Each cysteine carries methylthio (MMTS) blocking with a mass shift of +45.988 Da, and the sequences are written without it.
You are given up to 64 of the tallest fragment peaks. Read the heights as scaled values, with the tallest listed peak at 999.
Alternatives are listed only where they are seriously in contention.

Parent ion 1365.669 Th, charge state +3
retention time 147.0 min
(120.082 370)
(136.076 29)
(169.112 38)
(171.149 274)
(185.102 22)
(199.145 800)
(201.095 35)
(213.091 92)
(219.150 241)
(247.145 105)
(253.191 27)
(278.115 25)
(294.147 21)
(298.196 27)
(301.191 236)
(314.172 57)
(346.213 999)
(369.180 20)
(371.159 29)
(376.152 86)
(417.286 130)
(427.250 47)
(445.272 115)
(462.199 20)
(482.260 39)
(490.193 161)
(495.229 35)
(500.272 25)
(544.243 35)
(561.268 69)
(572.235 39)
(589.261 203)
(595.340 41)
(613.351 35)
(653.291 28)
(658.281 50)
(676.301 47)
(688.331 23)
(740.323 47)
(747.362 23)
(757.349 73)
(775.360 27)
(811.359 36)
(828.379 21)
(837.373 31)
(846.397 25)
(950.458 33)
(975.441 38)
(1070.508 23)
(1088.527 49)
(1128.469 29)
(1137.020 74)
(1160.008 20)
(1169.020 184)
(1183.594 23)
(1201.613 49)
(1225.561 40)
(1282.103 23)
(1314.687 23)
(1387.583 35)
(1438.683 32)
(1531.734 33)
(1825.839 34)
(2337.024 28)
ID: VVFVPDYNVSVAELLIPASDLSEHISTAGMEASGTSNM(ox)K
Confidence: 0.90
PTMs: oxidation on M38 | Molecular formula: C178H284N44O62S2 | Bonds covered: 13 of 38 | Measured neutral mass: 4093.985 Da | Order not shown by the fragments: V4-V9, S10-V11, A12-L14, P17-I25, S26-A28, G29-E31, G34-N37, M38-K39
Fragment ions:
m/z 346.213: b3
m/z 199.145: b2
m/z 120.082: imm F
m/z 171.149: a2
m/z 219.150: internal VF-CO
m/z 589.261: internal PDYNV
m/z 1169.020: y23(2+)
m/z 490.193: internal PDYN
m/z 247.145: internal VF
m/z 376.152: internal PDY
m/z 1137.020: y23-CH4SO(2+)
m/z 314.172: internal AEL
m/z 1201.613: b11-H2O
m/z 740.323: y7
m/z 1225.561: y24(2+)
m/z 975.441: y19-NH3(2+)
m/z 811.359: y8
m/z 1387.583: y14
m/z 1531.734: y30(2+)
m/z 1438.683: y28(2+)
m/z 371.159: internal PASD
m/z 136.076: imm Y
m/z 1128.469: y11
m/z 2337.024: y23
m/z 653.291: y6
m/z 278.115: internal YN
m/z 747.362: y8-CH4SO
m/z 1282.103: y25(2+)
m/z 294.147: y2
m/z 1160.008: y23-H2O(2+)

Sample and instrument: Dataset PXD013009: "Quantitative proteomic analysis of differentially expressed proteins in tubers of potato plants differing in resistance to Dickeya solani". The analysed material came from Solanum tuberosum. Conditions of this sample: material: tuber tissue. The digest was prepared with trypsin. What were the spectra measured on? Q Exactive.